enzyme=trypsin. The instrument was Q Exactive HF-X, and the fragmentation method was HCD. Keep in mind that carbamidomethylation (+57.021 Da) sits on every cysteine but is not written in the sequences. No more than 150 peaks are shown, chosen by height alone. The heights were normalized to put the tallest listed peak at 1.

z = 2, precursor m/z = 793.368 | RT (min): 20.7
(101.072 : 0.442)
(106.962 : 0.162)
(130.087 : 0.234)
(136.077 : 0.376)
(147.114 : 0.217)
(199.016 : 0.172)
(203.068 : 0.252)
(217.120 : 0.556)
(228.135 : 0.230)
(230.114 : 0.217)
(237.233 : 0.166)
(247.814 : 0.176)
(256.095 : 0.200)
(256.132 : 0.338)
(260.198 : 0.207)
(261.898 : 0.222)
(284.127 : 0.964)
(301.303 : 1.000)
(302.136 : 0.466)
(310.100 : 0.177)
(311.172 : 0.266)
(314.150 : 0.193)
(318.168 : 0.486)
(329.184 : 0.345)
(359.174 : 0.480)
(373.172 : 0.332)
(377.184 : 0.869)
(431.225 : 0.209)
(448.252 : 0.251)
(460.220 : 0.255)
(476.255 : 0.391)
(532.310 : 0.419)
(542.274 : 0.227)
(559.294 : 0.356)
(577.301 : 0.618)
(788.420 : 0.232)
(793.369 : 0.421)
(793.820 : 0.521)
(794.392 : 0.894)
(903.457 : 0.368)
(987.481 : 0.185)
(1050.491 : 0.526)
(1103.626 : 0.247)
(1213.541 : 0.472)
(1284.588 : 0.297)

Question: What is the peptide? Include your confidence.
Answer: N[Deamidated]SVAYM[Oxidation]DQQTGNLK (0.98)

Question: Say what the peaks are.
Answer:
m/z 147.114: y(1) +K
m/z 260.198: y(2) +L
m/z 532.310: y(5) +TGN
m/z 788.420: y(7) +QQ
m/z 903.457: y(8) +D
m/z 1050.491: y(9) +M[Oxidation]
m/z 1284.588: y(11) +AY
m/z 203.068: b(2) +N[Deamidated]S
m/z 302.136: b(3) +V
m/z 373.172: b(4) +A
m/z 130.087: y(1)-NH3
m/z 284.127: b(3)-H2O
m/z 793.369: parent++
m/z 101.072: imm Q
m/z 136.077: imm Y

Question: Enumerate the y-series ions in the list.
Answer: y1, y2, y5, y7, y8, y9 and y11.

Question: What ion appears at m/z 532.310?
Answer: m/z: 532.310 | Ion: y(5) | Description: the last 5 residues (TGNLK), charge 1+

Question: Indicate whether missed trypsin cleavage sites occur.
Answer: It has none.

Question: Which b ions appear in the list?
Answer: b2, b3 and b4.